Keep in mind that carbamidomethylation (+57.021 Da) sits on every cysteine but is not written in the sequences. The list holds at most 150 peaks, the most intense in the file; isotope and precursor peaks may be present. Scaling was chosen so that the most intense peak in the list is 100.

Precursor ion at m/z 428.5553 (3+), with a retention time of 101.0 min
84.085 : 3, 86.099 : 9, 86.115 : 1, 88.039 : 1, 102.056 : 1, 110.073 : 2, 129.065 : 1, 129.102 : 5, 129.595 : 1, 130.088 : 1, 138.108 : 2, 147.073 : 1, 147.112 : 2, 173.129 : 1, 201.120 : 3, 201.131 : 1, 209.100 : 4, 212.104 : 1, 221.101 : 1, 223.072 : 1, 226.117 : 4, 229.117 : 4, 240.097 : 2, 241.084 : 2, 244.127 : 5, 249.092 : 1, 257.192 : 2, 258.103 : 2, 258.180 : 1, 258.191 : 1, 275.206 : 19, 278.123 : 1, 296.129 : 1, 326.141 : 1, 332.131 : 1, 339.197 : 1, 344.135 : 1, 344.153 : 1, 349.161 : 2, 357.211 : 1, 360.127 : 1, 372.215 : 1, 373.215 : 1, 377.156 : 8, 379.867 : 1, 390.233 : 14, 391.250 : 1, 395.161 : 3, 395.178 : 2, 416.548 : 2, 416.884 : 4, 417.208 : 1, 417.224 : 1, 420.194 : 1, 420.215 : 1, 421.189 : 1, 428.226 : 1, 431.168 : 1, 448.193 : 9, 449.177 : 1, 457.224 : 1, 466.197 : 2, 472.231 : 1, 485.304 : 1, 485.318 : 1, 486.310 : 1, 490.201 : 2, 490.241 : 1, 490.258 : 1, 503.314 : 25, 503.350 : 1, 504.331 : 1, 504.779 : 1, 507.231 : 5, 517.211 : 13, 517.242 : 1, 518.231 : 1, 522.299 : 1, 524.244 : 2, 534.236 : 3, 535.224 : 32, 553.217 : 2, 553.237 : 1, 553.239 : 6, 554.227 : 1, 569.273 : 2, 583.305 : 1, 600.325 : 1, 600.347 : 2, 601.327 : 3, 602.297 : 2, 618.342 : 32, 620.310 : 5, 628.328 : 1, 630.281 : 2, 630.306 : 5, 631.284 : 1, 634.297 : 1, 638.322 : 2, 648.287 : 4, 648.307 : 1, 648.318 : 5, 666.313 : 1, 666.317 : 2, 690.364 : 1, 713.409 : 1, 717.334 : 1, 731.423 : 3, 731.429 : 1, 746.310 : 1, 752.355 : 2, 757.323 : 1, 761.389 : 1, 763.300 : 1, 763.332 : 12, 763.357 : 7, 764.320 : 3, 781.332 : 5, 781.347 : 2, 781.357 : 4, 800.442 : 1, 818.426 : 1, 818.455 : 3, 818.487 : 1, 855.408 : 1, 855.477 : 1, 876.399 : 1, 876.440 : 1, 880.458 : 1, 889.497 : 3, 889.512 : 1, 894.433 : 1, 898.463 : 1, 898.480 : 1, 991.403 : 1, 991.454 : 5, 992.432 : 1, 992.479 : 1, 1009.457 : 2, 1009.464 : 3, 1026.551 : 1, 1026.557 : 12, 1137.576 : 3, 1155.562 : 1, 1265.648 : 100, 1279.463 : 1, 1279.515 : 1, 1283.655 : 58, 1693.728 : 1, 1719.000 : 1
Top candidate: EQHASLDLDKK - very high, 99%
Chemical formula: C54H90N16O20
Calculated mass: 1282.6517 Da
Backbone bonds with an ion: 9 of 10
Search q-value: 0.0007
Organism: Helicobacter pylori
Observed mass: 1282.644 Da
Order not shown by the fragments: E1-Q2
Fragment annotation:
86.10	immonium L/I
88.04	immonium D
102.06	a1
110.07	immonium H
129.10	y1-18
129.60	y2-17^2
130.09	y1-17
138.11	y2^2
147.11	y1
229.12	LD internal
240.10	b2-18
241.08	b2-17
244.13	DK internal
258.10	b2
258.18	y2-17
275.21	y2
357.21	y6-18^2
377.16	b3-18
390.23	y3
395.16	b3
448.19	b4-18
449.18	b4-17
457.22	LDLD internal
466.20	b4
485.30	y4-18
503.31	y4
504.78	y9-18^2
535.22	b5-18
553.24	b5
569.27	b10^2
600.33	y5-18
601.33	y5-17
618.34	y5
638.32	a6
648.32	b6-18
666.32	b6
713.41	y6-18
731.43	y6
763.33	b7-18
764.32	b7-17
781.35	b7
800.44	y7-18
818.46	y7
876.40	b8-18
889.50	y8
894.43	b8
991.45	b9-18
992.43	b9-17
1009.46	b9
1026.56	y9
1137.58	y10-17
1283.66	prec

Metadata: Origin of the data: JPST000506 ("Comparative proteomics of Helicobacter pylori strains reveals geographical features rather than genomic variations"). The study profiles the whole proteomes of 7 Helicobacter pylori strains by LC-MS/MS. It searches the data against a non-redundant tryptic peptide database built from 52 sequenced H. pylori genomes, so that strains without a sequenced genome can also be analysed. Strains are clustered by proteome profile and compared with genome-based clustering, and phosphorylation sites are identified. Sample details: organism: Helicobacter pylori. The peptides result from digestion with trypsin.